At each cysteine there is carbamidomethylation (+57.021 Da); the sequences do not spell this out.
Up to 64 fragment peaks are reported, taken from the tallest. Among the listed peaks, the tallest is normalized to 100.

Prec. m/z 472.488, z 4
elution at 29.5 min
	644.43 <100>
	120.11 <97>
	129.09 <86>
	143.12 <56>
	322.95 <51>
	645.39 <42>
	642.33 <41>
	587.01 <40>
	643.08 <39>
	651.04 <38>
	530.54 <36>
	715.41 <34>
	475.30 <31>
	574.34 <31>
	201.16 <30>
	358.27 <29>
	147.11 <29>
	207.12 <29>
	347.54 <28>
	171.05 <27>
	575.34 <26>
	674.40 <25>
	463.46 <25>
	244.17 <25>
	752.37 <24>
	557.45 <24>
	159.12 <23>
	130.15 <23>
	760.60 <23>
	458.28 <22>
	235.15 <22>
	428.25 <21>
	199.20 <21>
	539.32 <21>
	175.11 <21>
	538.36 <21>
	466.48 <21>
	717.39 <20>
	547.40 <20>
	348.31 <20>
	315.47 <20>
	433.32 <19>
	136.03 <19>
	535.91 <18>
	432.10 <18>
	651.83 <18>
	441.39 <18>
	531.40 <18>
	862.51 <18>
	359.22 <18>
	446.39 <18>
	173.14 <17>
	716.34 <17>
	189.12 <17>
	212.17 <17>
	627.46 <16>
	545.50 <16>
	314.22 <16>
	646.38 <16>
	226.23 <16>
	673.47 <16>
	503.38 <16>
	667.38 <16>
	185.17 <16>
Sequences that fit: {"GLKM[Oxidation]EFDTSFAPNTGKK": 0.99}
Elemental formula: C83H131N21O27S
Calculated monoisotopic mass: 1885.9244 Da
Share of listed intensity explained: 42%
Backbone bonds with an ion: 10 of 16
From protein: Voltage-dependent anion-selective channel protein 2 (A0A913WQV4)
Observed mass: 1885.923 Da
Peak labels:
F immonium 120.11
y1-H2O 129.09
a2 143.12
y1 147.11
b2 171.05
y6++ 322.95
b4-H2O 428.25
y4 433.32
b4 446.39
y9++ 475.30
y14+++ 530.54
y5 547.40
b10++ 587.01
y6 644.43
y6 isotope 645.39
y7 715.41
y7 isotope 716.34
y8 862.51

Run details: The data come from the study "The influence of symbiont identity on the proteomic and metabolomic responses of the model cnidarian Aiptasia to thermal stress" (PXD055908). Sample source (organism): Exaiptasia diaphana. Conditions of this sample: material: host tissue fraction (symbionts removed). Digestion protease: trypsin. Mass spectrometer: Orbitrap Fusion Lumos. Fragmentation method: HCD. Expect fragment mass errors of up to 0.5 m/z.